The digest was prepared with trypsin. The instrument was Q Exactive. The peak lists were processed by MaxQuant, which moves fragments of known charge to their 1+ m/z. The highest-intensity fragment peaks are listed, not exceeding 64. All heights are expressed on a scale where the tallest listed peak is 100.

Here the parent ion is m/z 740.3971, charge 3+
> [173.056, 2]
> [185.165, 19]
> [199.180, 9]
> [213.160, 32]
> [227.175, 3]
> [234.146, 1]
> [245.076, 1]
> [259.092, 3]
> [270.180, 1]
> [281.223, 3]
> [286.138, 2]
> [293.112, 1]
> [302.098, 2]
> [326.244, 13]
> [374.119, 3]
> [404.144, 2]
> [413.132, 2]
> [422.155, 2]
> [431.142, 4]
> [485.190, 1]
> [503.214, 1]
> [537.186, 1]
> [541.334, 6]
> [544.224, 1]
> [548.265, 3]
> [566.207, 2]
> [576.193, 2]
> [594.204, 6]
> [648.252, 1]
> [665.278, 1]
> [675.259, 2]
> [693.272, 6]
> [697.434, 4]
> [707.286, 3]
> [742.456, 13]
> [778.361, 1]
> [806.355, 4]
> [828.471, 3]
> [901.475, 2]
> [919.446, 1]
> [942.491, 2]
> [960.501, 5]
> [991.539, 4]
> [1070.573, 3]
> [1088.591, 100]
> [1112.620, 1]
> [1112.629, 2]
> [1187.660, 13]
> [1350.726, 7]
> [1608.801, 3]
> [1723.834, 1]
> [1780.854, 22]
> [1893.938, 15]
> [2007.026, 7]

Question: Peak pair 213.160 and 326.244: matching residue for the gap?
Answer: Observed difference: 113.084. Matching residue: leucine or isoleucine (L/I). Residue mass: 113.084.

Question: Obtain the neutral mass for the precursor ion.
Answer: Multiplying (m/z − 1.00728) by 3 gives a neutral mass of 2218.169 Da.

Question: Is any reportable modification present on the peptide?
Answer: Modifications to report: none.

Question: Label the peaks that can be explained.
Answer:
234.15,y2 +SK
541.33,y5 +PPL
697.43,y6 +R
828.47,y7 +M
991.54,y8 +Y
1088.59,y9 +P
1187.66,y10 +V
1350.73,y11 +Y
1608.80,y13 +EE
1723.83,y14 +D
1780.85,y15 +G
1893.94,y16 +I
2007.03,y17 +I
213.16,b2 +VL
326.24,b3 +I
1070.57,y9-H2O
185.17,a2
173.06,int. GD
199.18,int. LI-CO
227.18,int. LI
245.08,int. DE
259.09,int. EE
286.14,int. IGD
293.11,int. EY
302.10,int. GDE
374.12,int. DEE
404.14,int. EEY-H2O
422.16,int. EEY
431.14,int. GDEE
537.19,int. DEEY
548.27,int. PYMR

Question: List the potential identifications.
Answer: VLIIGDEEYVPYMRPPLSK
Certainty: 0.99
Alternative assignments: -

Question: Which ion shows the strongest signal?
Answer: mz=1088.591; ion=y9; description=the last 9 residues (PYMRPPLSK), charge 1+